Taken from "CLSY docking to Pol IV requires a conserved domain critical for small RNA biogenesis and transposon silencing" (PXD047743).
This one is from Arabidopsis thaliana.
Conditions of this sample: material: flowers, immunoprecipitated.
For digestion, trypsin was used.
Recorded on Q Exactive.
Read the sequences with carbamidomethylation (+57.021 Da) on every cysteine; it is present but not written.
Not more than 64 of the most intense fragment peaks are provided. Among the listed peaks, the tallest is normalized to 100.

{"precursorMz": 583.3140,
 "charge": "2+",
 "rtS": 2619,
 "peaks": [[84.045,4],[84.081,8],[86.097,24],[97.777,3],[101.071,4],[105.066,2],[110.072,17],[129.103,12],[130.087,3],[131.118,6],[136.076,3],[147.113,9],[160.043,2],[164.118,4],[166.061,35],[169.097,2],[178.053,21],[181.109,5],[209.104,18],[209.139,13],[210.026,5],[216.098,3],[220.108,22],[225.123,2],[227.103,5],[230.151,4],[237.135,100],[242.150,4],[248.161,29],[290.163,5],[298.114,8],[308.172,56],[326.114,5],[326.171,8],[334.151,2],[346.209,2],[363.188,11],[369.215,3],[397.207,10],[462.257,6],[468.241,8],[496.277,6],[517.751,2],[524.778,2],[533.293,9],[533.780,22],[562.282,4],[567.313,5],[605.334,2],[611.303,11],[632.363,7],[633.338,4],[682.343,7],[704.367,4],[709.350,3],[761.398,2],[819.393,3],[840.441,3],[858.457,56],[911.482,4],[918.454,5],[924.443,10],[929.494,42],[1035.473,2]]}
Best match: VHAPEVAVDTK, confident
Modified residues: none
Chemical formula: C51H84N14O17
Precursor mass error: -0.4 ppm
Intensity explained: 70%
Order taken from the database: none
Peak annotations: 147.113 [y1 +K], 248.161 [y2 +T], 363.188 [y3 +D], 462.257 [y4 +V], 533.293 [y5 +A], 632.363 [y6 +V], 761.398 [y7 +E], 858.457 [y8 +P], 929.494 [y9 +A], 533.780 [y10++ +H], 237.135 [b2 +VH], 308.172 [b3 +A], 633.338 [b6 +PEV], 704.367 [b7 +A], 129.103 [y1-H2O], 130.087 [y1-NH3], 230.151 [y2-H2O], 840.441 [y8-H2O], 911.482 [y9-H2O], 524.778 [y10-H2O++], 290.163 [b3-H2O], 209.139 [a2], 169.097 [internal AP], 181.109 [internal HA-CO], 209.104 [internal HA], 227.103 [internal PE], 326.171 [internal PEV], 397.207 [internal APEV], 496.277 [internal PEVAV], 611.303 [internal PEVAVD], 84.045 [imm. E-H2O], 84.081 [imm. K-NH3], 110.072 [imm. H]